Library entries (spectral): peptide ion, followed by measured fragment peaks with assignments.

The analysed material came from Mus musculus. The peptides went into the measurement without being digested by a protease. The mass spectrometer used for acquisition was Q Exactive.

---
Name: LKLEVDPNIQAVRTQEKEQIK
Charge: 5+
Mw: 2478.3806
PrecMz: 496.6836
mz: [1781.979, 1764.958, 1695.890, 1684.929, 1667.883, 1580.872, 1570.886, 1486.832, 1467.790, 1457.802, 1440.774, 1329.745, 1311.730, 1284.788, 1267.672, 1265.669, 1258.700, 1256.786, 1185.723, 1159.628, 1073.480, 993.556, 909.504, 842.457, 720.397, 698.409, 680.389, 599.340, 594.999, 592.325, 585.323, 583.391, 567.310, 546.297, 517.297, 515.273, 486.608, 484.314, 480.605, 470.300, 457.227, 455.273, 399.224, 371.228, 333.154, 325.187, 278.197, 243.133, 242.186, 229.165, 215.138, 215.103, 212.102, 203.138, 201.123, 200.139, 147.113, 136.076, 130.086, 129.102, 120.081, 110.071, 102.055, 101.070]
int: [1000, 229, 65, 215, 23, 47, 270, 50, 38, 279, 166, 283, 40, 73, 46, 25, 61, 15, 29, 42, 18, 67, 19, 16, 13, 102, 12, 18, 17, 14, 59, 16, 14, 12, 12, 12, 13, 33, 15, 14, 20, 13, 27, 34, 12, 18, 29, 39, 29, 12, 19, 13, 71, 18, 14, 36, 37, 49, 24, 200, 49, 17, 23, 16]
annotation: ["y(15)", "y(15)-NH3", null, "y(14)", "y(14)-NH3", null, "y(13)", null, null, "y(12)", "y(12)-NH3", "y(11)", "y(11)-H2O", null, null, null, "y(10)", null, null, "y(9)", null, null, "b(8)", null, "y(12)-H2O^2", "b(6)", "b(6)-H2O", null, null, null, null, null, "b(10)-NH3^2", null, "y(4)", null, "y(12)^3", "b(4)", null, "internal-KLEV", "internal-LEVD", "internal-QAVR", null, "y(3)-NH3", null, "internal-PNI", null, "internal-LE", "b(2)", null, "internal-LE-CO", "internal-VD", "internal-PN", null, null, null, "y(1)", null, "y(1)-NH3", "y(1)-H2O", null, null, "E immonium", "Q immonium"]
P(correct): 99%

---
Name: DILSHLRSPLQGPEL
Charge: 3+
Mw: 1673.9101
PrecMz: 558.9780
mz: [1543.823, 1526.801, 1414.772, 1317.724, 1317.699, 1300.697, 1289.738, 1260.706, 1260.675, 1232.717, 1202.620, 1149.669, 1132.645, 1104.642, 1089.612, 1019.560, 977.527, 922.504, 890.516, 865.444, 835.470, 758.914, 758.422, 752.428, 679.376, 658.353, 657.368, 650.354, 637.364, 566.294, 538.297, 516.801, 496.287, 415.217, 358.197, 342.201, 340.187, 328.186, 284.124, 243.133, 229.118, 227.102, 225.098, 217.117, 201.123, 199.180, 199.107, 197.128, 185.165, 183.149, 183.113, 173.128, 159.091, 156.077, 155.081, 145.061, 136.076, 132.102, 129.102, 127.087, 120.081, 110.071, 102.055, 101.070]
int: [609, 68, 33, 1000, 48, 138, 23, 516, 47, 165, 28, 109, 334, 200, 105, 99, 41, 130, 19, 31, 39, 50, 80, 18, 26, 27, 32, 23, 27, 31, 23, 39, 48, 24, 40, 30, 37, 27, 113, 85, 174, 131, 34, 34, 342, 27, 32, 31, 47, 25, 24, 33, 26, 28, 105, 25, 78, 438, 146, 45, 148, 107, 49, 56]
annotation: ["b(14)", "b(14)-NH3", "b(13)", "b(12)", null, "b(12)-NH3", "a(12)", "b(11)", null, null, null, null, "b(10)", "a(10)", null, "b(9)", null, "b(8)", null, null, "b(7)", null, null, null, "b(6)", "y(12)-H2O^2", null, "b(12)-H2O^2", null, "b(5)", "a(5)", null, null, "y(4)", "y(3)", "b(3)", "b(6)^2", null, "internal-GPE", "y(2)-H2O", "b(2)", "internal-PE", "internal-SH", null, "a(2)", null, "internal-PE-CO", null, null, null, null, null, null, null, "internal-GP", null, null, "y(1)", null, "internal-GP-CO", null, "H immonium", "E immonium", "Q immonium"]
P(correct): 99%